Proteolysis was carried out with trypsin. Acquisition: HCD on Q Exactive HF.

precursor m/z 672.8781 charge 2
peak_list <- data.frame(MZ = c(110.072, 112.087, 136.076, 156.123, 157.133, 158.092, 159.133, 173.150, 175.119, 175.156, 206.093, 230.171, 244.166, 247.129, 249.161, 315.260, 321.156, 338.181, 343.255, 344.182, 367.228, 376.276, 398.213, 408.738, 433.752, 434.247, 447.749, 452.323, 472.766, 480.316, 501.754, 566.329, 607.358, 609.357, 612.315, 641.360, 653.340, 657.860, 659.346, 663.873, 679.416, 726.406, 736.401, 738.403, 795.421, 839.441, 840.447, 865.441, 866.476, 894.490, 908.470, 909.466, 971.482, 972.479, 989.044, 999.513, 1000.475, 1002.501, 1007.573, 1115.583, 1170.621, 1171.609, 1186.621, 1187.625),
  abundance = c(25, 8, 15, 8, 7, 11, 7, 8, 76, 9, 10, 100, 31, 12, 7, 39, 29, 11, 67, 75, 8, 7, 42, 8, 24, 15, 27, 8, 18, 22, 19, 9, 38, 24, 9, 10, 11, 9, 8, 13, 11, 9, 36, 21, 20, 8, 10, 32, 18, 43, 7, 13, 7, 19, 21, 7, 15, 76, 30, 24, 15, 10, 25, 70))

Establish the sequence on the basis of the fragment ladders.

The precursor, m/z 672.8781 with charge state 2+, has neutral mass 1343.742 Da.

y ladder, read from the C-terminal end, beginning with water plus a proton (19.018):
y1 175.119: +156.101 = R
y2 338.181: +163.062 = Y
y ion 607.358: +269.177 = a gap that could be L/I + R
y ion 736.401: +129.043 = E
y ion 865.441: +129.040 = E
y ion 1002.501: +137.060 = H
Mass difference, last y ion to MH+: 342.25 = L/I with the terminal +229.16

Reading the b ions from the N-terminus, with a proton (1.007) as the start:
b1 343.255: +342.248 = L/I with the terminal +229.16
b2 480.316: +137.061 = H
b3 609.357: +129.041 = E
b4 738.403: +129.046 = E
b5 795.421: +57.018 = G
b6 894.490: +99.069 = V
b7 1007.573: +113.083 = L/I
Delta (MH+ - H2O - last b): 319.17 = a gap that could be R + Y

This spectrum was matched to (tmt)-LHEEGVIYR, which has a computed mass of 1343.740 Da. Telling L from I takes more than these masses.

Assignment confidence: 0.99
Labelled peaks:
- cleaved tag, 230.171
- y_8, 1002.501
- y_1, 175.119
- b_1, 343.255
- b_6, 894.490
- b_5^2+, 398.213
- a_1, 315.260
- y_5, 607.358
- y_6, 736.401
- y_7, 865.441
- b_7, 1007.573
- y_2-NH3, 321.156
- b_6^2+, 447.749
- imm(H), 110.072
- b_3, 609.357
- b_2, 480.316
- b_4, 738.403
- b_5, 795.421
- y_8^2+, 501.754
- imm(Y), 136.076
- prec-H2O^2+, 663.873
- y_2, 338.181
- y_1-NH3, 158.092
- a_2, 452.323
- imm(R-NH3), 112.087